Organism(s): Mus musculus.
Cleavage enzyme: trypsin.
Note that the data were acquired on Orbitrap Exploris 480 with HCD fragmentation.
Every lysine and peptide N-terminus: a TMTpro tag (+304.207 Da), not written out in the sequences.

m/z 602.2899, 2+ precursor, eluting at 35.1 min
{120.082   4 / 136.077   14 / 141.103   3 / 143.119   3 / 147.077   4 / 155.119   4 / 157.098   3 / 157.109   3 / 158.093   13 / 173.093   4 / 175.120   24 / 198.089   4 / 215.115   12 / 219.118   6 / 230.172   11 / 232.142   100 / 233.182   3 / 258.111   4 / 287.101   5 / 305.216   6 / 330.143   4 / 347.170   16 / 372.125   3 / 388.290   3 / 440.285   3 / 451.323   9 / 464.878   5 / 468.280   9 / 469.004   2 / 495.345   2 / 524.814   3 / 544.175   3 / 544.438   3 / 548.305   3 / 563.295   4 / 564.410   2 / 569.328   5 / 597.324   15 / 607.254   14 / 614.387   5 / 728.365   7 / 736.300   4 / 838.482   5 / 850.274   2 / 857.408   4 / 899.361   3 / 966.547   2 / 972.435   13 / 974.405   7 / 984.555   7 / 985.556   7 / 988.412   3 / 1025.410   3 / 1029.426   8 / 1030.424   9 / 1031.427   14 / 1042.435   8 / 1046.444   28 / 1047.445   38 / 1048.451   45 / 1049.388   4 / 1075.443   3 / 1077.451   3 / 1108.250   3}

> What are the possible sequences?
YEMEDGR
ID confidence: very high

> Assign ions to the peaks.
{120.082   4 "unassigned" / 136.077   14 "immonium Y" / 141.103   3 "unassigned" / 143.119   3 "unassigned" / 147.077   4 "unassigned" / 155.119   4 "unassigned" / 157.098   3 "unassigned" / 157.109   3 "y(1)-18" / 158.093   13 "y(1)-17" / 173.093   4 "unassigned" / 175.120   24 "y(1)" / 198.089   4 "unassigned" / 215.115   12 "y(2)-17" / 219.118   6 "unassigned" / 230.172   11 "unassigned" / 232.142   100 "y(2)" / 233.182   3 "unassigned" / 258.111   4 "unassigned" / 287.101   5 "unassigned" / 305.216   6 "tag ion" / 330.143   4 "y(3)-17" / 347.170   16 "y(3)" / 372.125   3 "unassigned" / 388.290   3 "unassigned" / 440.285   3 "a(1)" / 451.323   9 "unassigned" / 464.878   5 "unassigned" / 468.280   9 "b(1)" / 469.004   2 "unassigned" / 495.345   2 "unassigned" / 524.814   3 "unassigned" / 544.175   3 "unassigned" / 544.438   3 "unassigned" / 548.305   3 "unassigned" / 563.295   4 "unassigned" / 564.410   2 "unassigned" / 569.328   5 "a(2)" / 597.324   15 "b(2)" / 607.254   14 "y(5)" / 614.387   5 "unassigned" / 728.365   7 "b(3)" / 736.300   4 "y(6)" / 838.482   5 "unassigned" / 850.274   2 "unassigned" / 857.408   4 "b(4)" / 899.361   3 "unassigned" / 966.547   2 "unassigned" / 972.435   13 "b(5)" / 974.405   7 "unassigned" / 984.555   7 "unassigned" / 985.556   7 "unassigned" / 988.412   3 "unassigned" / 1025.410   3 "unassigned" / 1029.426   8 "unassigned" / 1030.424   9 "unassigned" / 1031.427   14 "unassigned" / 1042.435   8 "unassigned" / 1046.444   28 "unassigned" / 1047.445   38 "unassigned" / 1048.451   45 "unassigned" / 1049.388   4 "unassigned" / 1075.443   3 "unassigned" / 1077.451   3 "unassigned" / 1108.250   3 "unassigned"}

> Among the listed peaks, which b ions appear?
b1, b2, b3, b4 and b5.

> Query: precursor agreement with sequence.
From the calculated m/z, 602.2854, an error of +7.5 ppm follows.

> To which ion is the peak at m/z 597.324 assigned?
The identity of the m/z 597.324 peak is b(2): the first 2 residues (YE), charge 1+.

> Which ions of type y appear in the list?
y1, y2, y3, y5 and y6.